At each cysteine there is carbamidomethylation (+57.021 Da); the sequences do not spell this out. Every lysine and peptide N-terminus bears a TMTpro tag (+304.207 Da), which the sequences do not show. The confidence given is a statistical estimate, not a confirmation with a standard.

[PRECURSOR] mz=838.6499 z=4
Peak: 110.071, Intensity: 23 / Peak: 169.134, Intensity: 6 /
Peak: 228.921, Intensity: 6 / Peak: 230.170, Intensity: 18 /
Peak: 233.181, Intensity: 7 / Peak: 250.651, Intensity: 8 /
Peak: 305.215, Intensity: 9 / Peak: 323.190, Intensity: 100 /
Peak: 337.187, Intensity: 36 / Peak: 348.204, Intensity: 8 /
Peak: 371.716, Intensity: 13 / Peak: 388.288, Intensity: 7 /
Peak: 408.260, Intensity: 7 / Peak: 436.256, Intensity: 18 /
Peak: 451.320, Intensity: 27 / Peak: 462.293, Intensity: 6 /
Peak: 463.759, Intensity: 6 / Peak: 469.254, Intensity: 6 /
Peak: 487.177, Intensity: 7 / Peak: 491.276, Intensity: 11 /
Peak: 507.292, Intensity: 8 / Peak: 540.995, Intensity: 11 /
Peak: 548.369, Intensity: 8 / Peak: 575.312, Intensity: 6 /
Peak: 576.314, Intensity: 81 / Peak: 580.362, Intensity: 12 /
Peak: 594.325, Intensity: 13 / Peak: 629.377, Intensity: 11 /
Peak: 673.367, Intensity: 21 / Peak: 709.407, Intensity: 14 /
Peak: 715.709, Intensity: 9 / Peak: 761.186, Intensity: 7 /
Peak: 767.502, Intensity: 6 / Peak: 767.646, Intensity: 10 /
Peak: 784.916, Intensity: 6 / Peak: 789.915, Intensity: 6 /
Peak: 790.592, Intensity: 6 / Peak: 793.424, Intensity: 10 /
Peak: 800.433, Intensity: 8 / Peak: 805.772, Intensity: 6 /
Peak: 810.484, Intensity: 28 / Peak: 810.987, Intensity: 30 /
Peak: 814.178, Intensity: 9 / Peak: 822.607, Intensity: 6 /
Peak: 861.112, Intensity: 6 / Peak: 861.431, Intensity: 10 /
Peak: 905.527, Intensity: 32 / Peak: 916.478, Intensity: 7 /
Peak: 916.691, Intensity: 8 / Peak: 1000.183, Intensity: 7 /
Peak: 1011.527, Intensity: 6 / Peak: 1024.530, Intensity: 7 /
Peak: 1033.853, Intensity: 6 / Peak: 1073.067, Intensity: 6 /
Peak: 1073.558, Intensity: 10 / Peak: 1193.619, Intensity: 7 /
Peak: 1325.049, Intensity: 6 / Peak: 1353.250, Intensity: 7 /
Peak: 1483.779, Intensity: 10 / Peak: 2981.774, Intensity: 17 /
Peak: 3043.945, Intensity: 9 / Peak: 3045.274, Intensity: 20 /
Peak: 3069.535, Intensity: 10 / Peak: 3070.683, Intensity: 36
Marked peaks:
| m/z | ion |
|---|---|
| 451.320 | y1 |
| 580.362 | y2 |
| 709.407 | y3 |
| 905.527 | y5 |
| 436.256 | b1 |
| 507.292 | b2 |
| 1483.779 | y10-98 |
| 1024.530 | y16-98^2 |
| 1073.067 | y17-98^2 |
| 1193.619 | y20-98^2 |
| 576.314 | b3-98 |
| 673.367 | b4-98 |
| 1011.527 | b8-98 |
| 408.260 | a1 |
| 110.071 | imm. H |
| 305.215 | whole tag |
Plausible peptides:
1) MAS[+79.9663]PPPSGPPSAAHTPFHQS[+79.9663]PVEEK	moderate, 70%
2) MASPPPS[+79.9663]GPPSAAHTPFHQS[+79.9663]PVEEK	very weak, 15%
3) MAS[+79.9663]PPPSGPPSAAHT[+79.9663]PFHQSPVEEK	very weak, 10%
Source protein: Microtubule-associated protein 1A (Map1a, Q9QYR6); Organism: Mus musculus; Neutral mass: 3350.570 Da

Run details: Taxonomy: Mus musculus. Protease: trypsin. How were the spectra acquired? On Orbitrap Fusion, using HCD.